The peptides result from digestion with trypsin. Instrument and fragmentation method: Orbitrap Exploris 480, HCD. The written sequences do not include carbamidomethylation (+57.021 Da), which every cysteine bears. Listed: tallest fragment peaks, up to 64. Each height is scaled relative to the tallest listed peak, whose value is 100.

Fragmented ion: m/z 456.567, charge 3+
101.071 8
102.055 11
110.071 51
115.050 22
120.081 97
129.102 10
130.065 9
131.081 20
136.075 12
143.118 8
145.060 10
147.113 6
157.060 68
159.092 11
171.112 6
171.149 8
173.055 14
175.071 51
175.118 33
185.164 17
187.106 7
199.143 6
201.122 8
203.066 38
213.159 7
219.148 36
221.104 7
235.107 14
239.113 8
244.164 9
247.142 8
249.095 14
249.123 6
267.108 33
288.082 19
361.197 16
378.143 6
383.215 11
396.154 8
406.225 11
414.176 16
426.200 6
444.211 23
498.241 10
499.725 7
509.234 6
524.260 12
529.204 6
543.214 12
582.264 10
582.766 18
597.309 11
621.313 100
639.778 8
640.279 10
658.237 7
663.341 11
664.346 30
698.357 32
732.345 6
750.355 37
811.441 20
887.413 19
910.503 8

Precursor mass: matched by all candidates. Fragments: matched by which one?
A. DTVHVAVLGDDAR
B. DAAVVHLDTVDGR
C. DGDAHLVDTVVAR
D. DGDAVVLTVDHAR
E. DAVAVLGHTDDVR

The answer is D.

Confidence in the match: 99%
Fragment annotation: immonium H = 110.071 | a2 = 145.060 | b2 = 173.055 | y1 = 175.118 | b3 = 288.082 | y3 = 383.215 | y7++ = 406.225 | y4 = 498.241 | y5 = 597.309 | y6 = 698.357 | y7 = 811.441 | y8 = 910.503
Probably mixed in: SDFEHEPYWR (3+), giving b2 = 203.066 | y2 = 361.197 | y3 = 524.260 | y4 = 621.313 | y5 = 750.355 | y6 = 887.413